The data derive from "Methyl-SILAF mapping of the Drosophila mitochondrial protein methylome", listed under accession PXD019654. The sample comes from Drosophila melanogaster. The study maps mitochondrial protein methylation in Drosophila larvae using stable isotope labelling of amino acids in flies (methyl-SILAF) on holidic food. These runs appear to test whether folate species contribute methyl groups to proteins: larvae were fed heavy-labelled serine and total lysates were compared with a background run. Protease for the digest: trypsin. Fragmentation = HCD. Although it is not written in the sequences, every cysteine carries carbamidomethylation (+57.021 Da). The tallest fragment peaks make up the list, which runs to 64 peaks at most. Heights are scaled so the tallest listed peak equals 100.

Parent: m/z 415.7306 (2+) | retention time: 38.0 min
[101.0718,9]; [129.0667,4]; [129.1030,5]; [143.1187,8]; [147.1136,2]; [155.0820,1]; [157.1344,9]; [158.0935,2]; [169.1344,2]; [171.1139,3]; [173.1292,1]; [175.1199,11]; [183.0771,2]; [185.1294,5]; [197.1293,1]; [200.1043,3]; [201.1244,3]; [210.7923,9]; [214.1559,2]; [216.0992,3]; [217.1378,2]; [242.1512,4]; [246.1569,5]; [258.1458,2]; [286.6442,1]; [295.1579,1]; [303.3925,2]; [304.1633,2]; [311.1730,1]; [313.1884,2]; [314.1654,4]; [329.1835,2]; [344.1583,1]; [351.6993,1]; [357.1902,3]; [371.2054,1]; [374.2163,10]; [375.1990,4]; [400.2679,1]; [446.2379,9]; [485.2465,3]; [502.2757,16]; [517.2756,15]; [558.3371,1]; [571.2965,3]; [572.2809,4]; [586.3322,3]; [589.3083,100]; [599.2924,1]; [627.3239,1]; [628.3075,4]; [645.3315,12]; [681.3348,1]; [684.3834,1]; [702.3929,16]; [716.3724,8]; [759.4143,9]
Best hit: AGISQQAR
Conf.: near certain
Elemental formula: C33H59N13O12 | Mass error: +7.3 ppm | Matched intensity: 68% | Cleavages seen: 7 of 7 | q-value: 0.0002 | Protein match: Coiled-coil-helix-coiled-coil-helix domain containing 3 (Chchd3, Q9VA18) | Residues: 37-44 | Observed mass: 829.447 Da | Residues the ladder does not order: none
Annotated peaks: 589.31 -> y5+; 502.28 -> y4+; 702.39 -> y6+; 175.12 -> y1+; 374.22 -> y3+; 759.41 -> y7+; 101.07 -> a2+; 143.12 -> int GI-CO; 246.16 -> y2+; 572.28 -> y5-NH3+; 242.15 -> b3+; 129.07 -> b2+; 216.10 -> int SQ; 201.12 -> int IS; 200.10 -> int QA; 171.11 -> int GI; 571.30 -> y5-H2O+; 357.19 -> y3-NH3+; 485.25 -> y4-NH3+; 329.18 -> b4+; 158.09 -> y1-NH3+; 258.15 -> int GIS; 214.16 -> a3+; 173.13 -> int IS-CO; 311.17 -> b4-H2O+; 684.38 -> y6-H2O+; 351.70 -> y6++; 295.16 -> y5++; 371.21 -> y7-H2O++; 344.16 -> int SQQ; 286.64 -> y5-NH3++